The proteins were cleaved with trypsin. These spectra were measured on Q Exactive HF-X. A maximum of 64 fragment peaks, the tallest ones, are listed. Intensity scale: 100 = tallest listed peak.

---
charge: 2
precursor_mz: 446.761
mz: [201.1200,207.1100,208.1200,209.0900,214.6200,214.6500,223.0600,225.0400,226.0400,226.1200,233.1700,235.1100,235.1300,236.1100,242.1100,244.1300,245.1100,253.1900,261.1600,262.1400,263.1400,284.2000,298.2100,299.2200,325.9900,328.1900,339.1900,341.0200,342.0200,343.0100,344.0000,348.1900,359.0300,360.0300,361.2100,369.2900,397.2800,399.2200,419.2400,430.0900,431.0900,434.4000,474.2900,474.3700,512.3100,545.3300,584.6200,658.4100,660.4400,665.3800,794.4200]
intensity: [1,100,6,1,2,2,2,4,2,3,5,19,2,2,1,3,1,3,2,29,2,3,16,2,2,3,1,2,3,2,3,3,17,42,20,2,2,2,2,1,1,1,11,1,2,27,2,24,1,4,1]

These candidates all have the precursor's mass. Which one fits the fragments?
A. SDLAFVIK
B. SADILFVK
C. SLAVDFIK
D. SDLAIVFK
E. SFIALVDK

The answer is E. The matched b and y ions number 0 for A, 0 for B, 1 for C, 0 for D and 7 for E.

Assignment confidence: secure, 98%
Peaks accounted for: y2 (262.1400); y3 (361.2100); y4 (474.2900); y5 (545.3300); y6 (658.4100); b2 (235.1100); b3 (348.1900); y2-H2O (244.1300); y2-NH3 (245.1100); a2 (207.1100); internal FI (261.1600); internal IALV (397.2800)